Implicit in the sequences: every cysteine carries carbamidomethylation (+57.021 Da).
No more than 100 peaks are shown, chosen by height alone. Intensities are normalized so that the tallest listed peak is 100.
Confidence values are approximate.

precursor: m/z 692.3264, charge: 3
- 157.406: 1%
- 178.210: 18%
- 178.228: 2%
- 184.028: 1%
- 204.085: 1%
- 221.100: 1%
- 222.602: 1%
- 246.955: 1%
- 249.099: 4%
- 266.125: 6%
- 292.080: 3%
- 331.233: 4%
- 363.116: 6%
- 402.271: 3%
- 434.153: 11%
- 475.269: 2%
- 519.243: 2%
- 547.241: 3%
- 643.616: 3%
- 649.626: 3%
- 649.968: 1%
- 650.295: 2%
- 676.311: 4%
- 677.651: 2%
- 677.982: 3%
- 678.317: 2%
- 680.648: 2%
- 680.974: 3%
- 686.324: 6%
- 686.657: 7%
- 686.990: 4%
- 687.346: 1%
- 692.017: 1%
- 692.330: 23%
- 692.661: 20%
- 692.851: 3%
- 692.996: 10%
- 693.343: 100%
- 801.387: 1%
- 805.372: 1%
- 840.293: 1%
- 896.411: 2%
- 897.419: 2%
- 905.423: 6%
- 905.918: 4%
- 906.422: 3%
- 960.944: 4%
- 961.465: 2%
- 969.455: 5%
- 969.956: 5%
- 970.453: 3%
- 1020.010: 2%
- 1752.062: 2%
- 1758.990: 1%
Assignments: b2-NH3 at 249.099, b2 at 266.125, y4 at 475.269, p-H2O+++ at 686.324, p-H2O+++ iso1 at 686.657, p-H2O+++ iso2 at 686.990, y6 at 687.346, p+++ at 692.330, p+++ iso1 at 692.661, p+++ iso2 at 692.996, y7 at 801.387, y14++ at 805.372, y16-H2O++ at 896.411, y16++ at 905.423, y16++ iso1 at 905.918, y16++ iso2 at 906.422, y17-NH3++ at 960.944, y17++ at 969.455, y17++ iso1 at 969.956, y17++ iso2 at 970.453
Peptide candidates:
#1 HQTVLQNTEGKNPDAWAK and a calcium ion in place of two protons (+37.947 Da), position not fixed by the fragments, probability 40%

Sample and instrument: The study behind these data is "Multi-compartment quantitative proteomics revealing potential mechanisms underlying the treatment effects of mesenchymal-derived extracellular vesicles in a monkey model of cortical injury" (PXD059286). Species: Macaca mulatta. Recorded for this sample: material: depleted plasma; health: cortical injury of primary motor cortex; time: 14 days after injury (before second infusion). Protein digestion was performed with trypsin. Data were collected with HCD fragmentation on Orbitrap Fusion Lumos.